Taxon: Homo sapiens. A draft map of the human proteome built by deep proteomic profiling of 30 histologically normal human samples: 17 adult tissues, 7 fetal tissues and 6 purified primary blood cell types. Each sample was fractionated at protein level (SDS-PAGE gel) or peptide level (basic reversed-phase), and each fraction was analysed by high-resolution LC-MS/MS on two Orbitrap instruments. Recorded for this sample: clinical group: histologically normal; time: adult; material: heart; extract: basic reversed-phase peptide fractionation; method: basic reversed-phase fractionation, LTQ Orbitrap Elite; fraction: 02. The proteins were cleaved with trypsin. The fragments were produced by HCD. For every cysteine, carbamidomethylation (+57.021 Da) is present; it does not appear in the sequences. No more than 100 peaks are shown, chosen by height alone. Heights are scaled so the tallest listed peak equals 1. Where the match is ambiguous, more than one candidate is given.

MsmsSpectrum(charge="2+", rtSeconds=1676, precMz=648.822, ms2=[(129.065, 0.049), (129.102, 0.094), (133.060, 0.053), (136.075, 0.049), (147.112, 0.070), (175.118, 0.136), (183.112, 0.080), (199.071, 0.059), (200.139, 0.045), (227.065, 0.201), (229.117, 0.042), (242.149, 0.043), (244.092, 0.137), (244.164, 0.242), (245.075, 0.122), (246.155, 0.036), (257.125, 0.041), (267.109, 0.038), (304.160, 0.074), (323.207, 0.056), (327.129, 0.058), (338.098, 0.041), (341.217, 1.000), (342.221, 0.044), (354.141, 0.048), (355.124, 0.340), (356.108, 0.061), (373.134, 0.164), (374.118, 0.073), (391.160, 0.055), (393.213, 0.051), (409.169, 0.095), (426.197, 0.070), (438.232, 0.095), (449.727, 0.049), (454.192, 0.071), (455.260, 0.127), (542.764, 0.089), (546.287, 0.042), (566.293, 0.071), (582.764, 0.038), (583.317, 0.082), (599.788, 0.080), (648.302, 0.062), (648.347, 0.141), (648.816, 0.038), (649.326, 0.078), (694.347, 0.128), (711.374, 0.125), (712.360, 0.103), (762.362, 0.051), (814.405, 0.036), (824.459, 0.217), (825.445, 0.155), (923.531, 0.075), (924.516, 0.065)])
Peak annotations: 147.112 = y1 +K; 244.164 = y2 +P; 341.217 = y3 +P; 455.260 = y4 +N; 583.317 = y5 +Q; 712.360 = y6 +Q[Deamidated]; 825.445 = y7 +L; 924.516 = y8 +V; 245.075 = b2 +ED; 373.134 = b3 +Q; 129.102 = y1-H2O; 323.207 = y3-H2O; 438.232 = y4-NH3; 566.293 = y5-NH3; 227.065 = b2-H2O; 355.124 = b3-H2O; 356.108 = b3-NH3; 454.192 = b4-H2O; 244.092 = DQ internal; 342.221 = y3 isotope
Peptide call: EDQVLQ[Deamidated]QNPPK
ID confidence: 0.50
Lower-ranked matches: EDQVLQQNPPK selected as M+1 [0.45]
Taxon: Homo sapiens